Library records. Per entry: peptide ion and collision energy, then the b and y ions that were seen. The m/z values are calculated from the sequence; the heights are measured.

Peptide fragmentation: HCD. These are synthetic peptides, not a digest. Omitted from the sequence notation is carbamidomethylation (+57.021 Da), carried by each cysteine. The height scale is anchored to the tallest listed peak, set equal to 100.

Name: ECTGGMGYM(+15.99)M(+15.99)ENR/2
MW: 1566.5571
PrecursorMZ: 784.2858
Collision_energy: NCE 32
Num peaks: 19
175.119 21 y_1
289.162 47 y_2
290.081 52 b_2
391.128 12 b_3
418.204 34 y_3
438.173 4 y_6++
505.171 4 b_5
532.204 12 y_8++
560.715 6 y_9++
565.240 44 y_4
589.225 6 y_10++
639.749 10 y_11++
712.275 30 y_5
875.339 18 y_6
932.360 100 y_7
1063.401 32 y_8
1120.422 33 y_9
1177.443 50 y_10
1278.491 46 y_11

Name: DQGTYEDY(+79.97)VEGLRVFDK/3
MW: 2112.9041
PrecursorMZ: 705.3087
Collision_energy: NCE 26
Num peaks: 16
147.113 6 y_1
244.093 32 b_2
262.140 1 y_2
301.114 7 b_3
402.162 6 b_4
409.208 2 y_3
565.225 1 b_5
653.316 5 y_10++
664.378 3 y_5
710.829 15 y_11++
775.350 12 y_12++
834.483 5 y_7
856.882 46 y_13++
907.406 16 y_14++
926.893 18 b_15++
935.917 100 y_15++

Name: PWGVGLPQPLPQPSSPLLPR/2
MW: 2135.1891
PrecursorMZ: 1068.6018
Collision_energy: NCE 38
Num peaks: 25
175.119 8 y_1
272.172 22 y_2
284.139 50 b_2
341.161 67 b_3
385.256 6 y_3
440.229 18 b_4
497.251 29 b_5
498.340 1 y_4
546.314 4 y_10++
595.393 17 y_5
610.335 21 b_6
651.382 2 y_12++
682.425 7 y_6
769.457 3 y_7
835.446 2 b_8
866.509 45 y_8
932.499 2 b_9
994.568 5 y_9
1045.583 1 b_10
1091.621 84 y_10
1204.705 6 y_11
1301.758 77 y_12
1526.869 100 y_14
1696.974 8 y_16
1853.064 2 y_18

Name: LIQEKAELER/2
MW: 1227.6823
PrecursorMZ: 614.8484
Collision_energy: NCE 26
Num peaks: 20
175.119 16 y_1
227.175 26 b_2
304.162 5 y_2
355.234 26 b_3
373.214 1 y_6++
417.246 10 y_3
484.277 14 b_4
501.764 100 y_8++
546.288 15 y_4
558.306 48 y_9++
612.372 5 b_5
617.325 57 y_5
683.409 7 b_6
745.420 40 y_6
812.451 8 b_7
874.463 55 y_7
925.535 2 b_8
1002.521 71 y_8
1054.578 6 b_9
1115.605 1 y_9

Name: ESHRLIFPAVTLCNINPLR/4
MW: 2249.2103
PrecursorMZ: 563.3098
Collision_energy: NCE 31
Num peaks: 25
175.119 24 y_1
193.132 8 y_3++
288.203 8 y_2
368.709 5 b_6++
385.256 64 y_3
442.243 10 b_7++
443.732 8 y_7++
490.769 16 b_8++
499.299 100 y_4
526.288 44 b_9++
575.822 45 b_10++
612.383 24 y_5
623.326 4 b_5
626.346 60 b_11++
682.888 11 b_12++
726.426 35 y_6
736.410 25 b_6
762.903 11 b_13++
819.925 16 b_14++
883.478 33 b_7
886.456 24 y_7
1051.568 8 b_9
1150.637 11 b_10
1251.684 3 b_11
1364.769 4 b_12

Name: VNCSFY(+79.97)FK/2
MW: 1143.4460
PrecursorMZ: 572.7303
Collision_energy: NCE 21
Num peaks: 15
147.113 5 y_1
214.119 70 b_2
294.181 13 y_2
374.149 30 b_3
461.181 5 b_4
466.175 39 y_6++
523.196 81 y_7++
537.211 23 y_3
608.250 3 b_5
684.279 31 y_4
771.311 68 y_5
851.279 4 b_6
931.342 100 y_6
998.348 3 b_7
1045.385 29 y_7